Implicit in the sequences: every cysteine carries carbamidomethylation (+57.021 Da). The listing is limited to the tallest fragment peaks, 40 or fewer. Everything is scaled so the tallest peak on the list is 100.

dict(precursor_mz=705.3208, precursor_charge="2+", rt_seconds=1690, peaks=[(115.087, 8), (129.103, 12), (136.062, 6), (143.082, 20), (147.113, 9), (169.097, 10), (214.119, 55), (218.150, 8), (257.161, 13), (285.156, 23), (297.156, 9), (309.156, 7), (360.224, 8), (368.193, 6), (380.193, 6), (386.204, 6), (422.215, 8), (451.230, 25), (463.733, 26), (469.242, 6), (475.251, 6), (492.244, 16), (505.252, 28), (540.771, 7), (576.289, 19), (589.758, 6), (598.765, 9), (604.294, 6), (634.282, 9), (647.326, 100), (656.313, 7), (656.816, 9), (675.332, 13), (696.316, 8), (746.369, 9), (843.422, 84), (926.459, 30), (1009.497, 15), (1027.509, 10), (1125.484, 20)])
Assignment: AAAATT(+79.97)PAAEDAAAK
Estimated confidence: 99%
Formula: C55H93N16O25P | Explained intensity: 63% | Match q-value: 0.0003 | Precursor neutral mass: 1408.627 Da | Termini: one end was not made by the enzyme
Annotation: 115.087 = a2; 129.103 = y1-18; 143.082 = b2; 147.113 = y1; 169.097 = PA internal; 214.119 = b3; 218.150 = y2; 257.161 = a4; 285.156 = b4; 360.224 = y4; 368.193 = b5-18; 386.204 = b5; 422.215 = y9^2+; 463.733 = y10-98^2+; 469.242 = b6-98; 475.251 = y5; 589.758 = y12-18^2+; 598.765 = y12^2+; 604.294 = y6; 634.282 = y13^2+; 675.332 = y7; 696.316 = precursor-18^2+; 746.369 = y8; 843.422 = y9; 926.459 = y10-98; 1027.509 = y11-98; 1125.484 = y11

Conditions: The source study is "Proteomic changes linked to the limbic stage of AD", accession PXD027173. This one is from Homo sapiens. Experimental condition: material: brain tissue, entorhinal cortex; clinical group: Alzheimer's disease (Braak stage III-IV); extract: Fe(III)-IMAC phosphopeptide enrichment. enzyme=trypsin. Acquired on Q Exactive HF with HCD.